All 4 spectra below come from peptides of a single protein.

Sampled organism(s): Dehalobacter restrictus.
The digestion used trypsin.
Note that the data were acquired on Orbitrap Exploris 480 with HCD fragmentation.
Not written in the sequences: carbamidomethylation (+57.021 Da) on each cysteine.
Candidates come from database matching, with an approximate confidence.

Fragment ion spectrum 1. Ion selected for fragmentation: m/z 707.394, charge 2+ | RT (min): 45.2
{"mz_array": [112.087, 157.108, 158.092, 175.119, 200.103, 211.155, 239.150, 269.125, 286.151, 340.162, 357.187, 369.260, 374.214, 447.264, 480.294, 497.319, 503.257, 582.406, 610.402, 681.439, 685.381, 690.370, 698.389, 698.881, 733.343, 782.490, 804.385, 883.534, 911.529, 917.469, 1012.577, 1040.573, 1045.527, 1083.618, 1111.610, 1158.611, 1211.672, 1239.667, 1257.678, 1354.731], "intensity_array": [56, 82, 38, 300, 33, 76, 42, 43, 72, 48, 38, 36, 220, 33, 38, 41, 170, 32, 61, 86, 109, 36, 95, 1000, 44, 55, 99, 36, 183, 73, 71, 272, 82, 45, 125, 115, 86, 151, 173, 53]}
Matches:
- RVIQLATEEAQR [0.99]
Peaks accounted for: 112.087 = R-NH3 immonium, 157.108 = y(1)-H2O, 158.092 = y(1)-NH3, 175.119 = y(1), 200.103 = AQ internal, 239.150 = b(2)-NH3, 286.151 = y(2)-NH3, 357.187 = y(3)-NH3, 369.260 = b(3), 374.214 = y(3), 447.264 = b(8)-H2O++, 480.294 = b(4)-NH3, 497.319 = b(4), 503.257 = y(4), 582.406 = a(5), 610.402 = b(5), 681.439 = b(6), 698.389 = parent-H2O++, 698.881 = parent-NH3++, 733.343 = y(6), 782.490 = b(7), 804.385 = y(7), 883.534 = a(8), 911.529 = b(8), 917.469 = y(8), 1012.577 = a(9), 1040.573 = b(9), 1045.527 = y(9), 1083.618 = a(10), 1111.610 = b(10), 1158.611 = y(10), 1211.672 = a(11), 1239.667 = b(11), 1257.678 = y(11)

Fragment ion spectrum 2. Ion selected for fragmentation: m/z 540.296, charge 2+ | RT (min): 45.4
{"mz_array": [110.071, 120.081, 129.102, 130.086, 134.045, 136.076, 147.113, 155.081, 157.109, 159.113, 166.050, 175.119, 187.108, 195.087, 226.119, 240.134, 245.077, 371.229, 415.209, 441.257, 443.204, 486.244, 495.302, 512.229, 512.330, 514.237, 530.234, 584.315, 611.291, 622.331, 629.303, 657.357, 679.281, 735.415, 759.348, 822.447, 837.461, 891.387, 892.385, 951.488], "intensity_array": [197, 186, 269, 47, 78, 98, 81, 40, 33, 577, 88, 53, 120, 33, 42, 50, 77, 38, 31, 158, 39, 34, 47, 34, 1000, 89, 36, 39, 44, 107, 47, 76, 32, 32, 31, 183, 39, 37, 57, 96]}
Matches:
- KESLGFVSGR [0.99]
Peaks accounted for: 120.081 = F immonium, 157.109 = y(1)-H2O, 175.119 = y(1), 240.134 = b(2)-H2O, 622.331 = y(6), 735.415 = y(7), 822.447 = y(8), 951.488 = y(9)

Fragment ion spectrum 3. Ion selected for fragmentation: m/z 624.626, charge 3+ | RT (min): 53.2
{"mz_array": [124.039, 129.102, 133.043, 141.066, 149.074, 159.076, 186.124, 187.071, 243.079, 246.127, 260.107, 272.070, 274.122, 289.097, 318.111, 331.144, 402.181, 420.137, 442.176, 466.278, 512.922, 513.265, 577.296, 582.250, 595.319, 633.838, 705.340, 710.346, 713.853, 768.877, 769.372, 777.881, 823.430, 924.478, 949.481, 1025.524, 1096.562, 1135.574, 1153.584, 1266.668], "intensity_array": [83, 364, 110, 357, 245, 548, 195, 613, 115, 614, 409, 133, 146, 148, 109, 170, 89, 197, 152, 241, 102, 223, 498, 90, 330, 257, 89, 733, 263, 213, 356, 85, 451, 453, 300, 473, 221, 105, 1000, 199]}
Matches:
- GEMQCIGATTLDEYRK [0.99]
Peaks accounted for: 129.102 = y(1)-H2O, 133.043 = C(cam) immonium, 159.076 = a(2), 187.071 = b(2), 246.127 = CI-CO internal, 260.107 = MQ internal, 274.122 = CI internal, 289.097 = QC internal, 318.111 = b(3), 331.144 = CIG internal, 402.181 = QCI internal, 420.137 = MQC internal, 466.278 = y(3), 513.265 = y(8)++, 577.296 = y(10)++, 595.319 = y(4), 633.838 = y(11)++, 705.340 = y(12)-NH3++, 710.346 = y(5), 713.853 = y(12)++, 768.877 = y(13)-H2O++, 769.372 = y(13)-NH3++, 777.881 = y(13)++, 823.430 = y(6), 924.478 = y(7), 1025.524 = y(8), 1096.562 = y(9), 1135.574 = y(10)-H2O, 1153.584 = y(10), 1266.668 = y(11)

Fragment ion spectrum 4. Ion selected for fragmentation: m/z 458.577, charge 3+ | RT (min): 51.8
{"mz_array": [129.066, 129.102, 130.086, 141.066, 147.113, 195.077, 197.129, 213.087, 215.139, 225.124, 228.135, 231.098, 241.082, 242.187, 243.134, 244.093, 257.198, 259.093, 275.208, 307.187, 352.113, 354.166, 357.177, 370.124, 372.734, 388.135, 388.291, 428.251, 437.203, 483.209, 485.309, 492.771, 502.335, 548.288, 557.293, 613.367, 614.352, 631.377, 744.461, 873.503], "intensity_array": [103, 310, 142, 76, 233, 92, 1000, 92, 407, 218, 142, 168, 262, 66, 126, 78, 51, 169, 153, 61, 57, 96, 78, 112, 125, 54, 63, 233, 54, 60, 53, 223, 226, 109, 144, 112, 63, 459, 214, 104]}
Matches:
- ELEEEIENLKK [0.99]
Peaks accounted for: 129.102 = y(1)-H2O, 130.086 = y(1)-NH3, 147.113 = y(1), 215.139 = a(2), 225.124 = b(2)-H2O, 228.135 = NL internal, 231.098 = EE-CO internal, 241.082 = EE-H2O internal, 242.187 = LK internal, 243.134 = b(2), 244.093 = EN internal, 257.198 = y(2)-H2O, 259.093 = EE internal, 275.208 = y(2), 307.187 = y(5)-H2O++, 354.166 = b(3)-H2O, 357.177 = IEN internal, 370.124 = EEE-H2O internal, 372.734 = y(6)++, 388.135 = EEE internal, 388.291 = y(3), 428.251 = y(7)-H2O++, 483.209 = b(4)-H2O, 485.309 = y(4)-NH3, 492.771 = y(8)-H2O++, 502.335 = y(4), 557.293 = y(9)-H2O++, 613.367 = y(5)-H2O, 614.352 = y(5)-NH3, 631.377 = y(5), 744.461 = y(6), 873.503 = y(7)

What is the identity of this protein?
AAA domain-containing protein (GQ588_02575, A0A857DFM6).

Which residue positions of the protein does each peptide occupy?
RVIQLATEEAQR (85-96), GEMQCIGATTLDEYRK (314-329), ELEEEIENLKK (422-432), KESLGFVSGR (674-683).

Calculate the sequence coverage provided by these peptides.
Coverage = 49/827 residues = 6%.